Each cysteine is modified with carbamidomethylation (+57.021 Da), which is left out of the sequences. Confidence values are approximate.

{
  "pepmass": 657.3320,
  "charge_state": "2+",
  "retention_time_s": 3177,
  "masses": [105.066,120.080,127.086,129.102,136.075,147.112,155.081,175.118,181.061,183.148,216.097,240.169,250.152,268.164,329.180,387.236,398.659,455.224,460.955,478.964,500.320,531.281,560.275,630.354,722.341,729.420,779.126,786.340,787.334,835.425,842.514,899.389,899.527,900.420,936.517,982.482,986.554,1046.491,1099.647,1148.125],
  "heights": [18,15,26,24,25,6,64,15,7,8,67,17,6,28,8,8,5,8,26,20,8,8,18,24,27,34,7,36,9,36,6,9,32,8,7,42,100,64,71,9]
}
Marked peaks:
ion	m/z
y1	175.118
y6	786.340
y8	1046.491
b2	155.081
b3	268.164
y6-CH4SO	722.341
y7-CH4SO	835.425
b3-H2O	250.152
a2	127.086
a3	240.169
F immonium	120.080
Y immonium	136.075
Interpretation: GPIFIEAM[+15.9949]TYR (strong, 90%)
Formula: C60H92N14O17S
Theoretical neutral mass: 1312.6486 Da
Backbone bonds with an ion: 4 of 10
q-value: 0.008
Apparently also in the isolation window: SQLSGLVVQVER [z=2] - b2 216.097, b3 329.180, y4 531.281, y5 630.354, y6 729.420, y8 899.527, y9 986.554, y10 1099.647

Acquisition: The sample comes from Paramecium tetraurelia. Proximity-labelled proteins separated in gel; plugs destained, reduced (DTT), alkylated (IAA), trypsin digested, ZipTip desalted; nano-LC C18 98-min gradient on Q Exactive Plus, positive mode, Top20 HCD DDA. Cleavage enzyme: trypsin.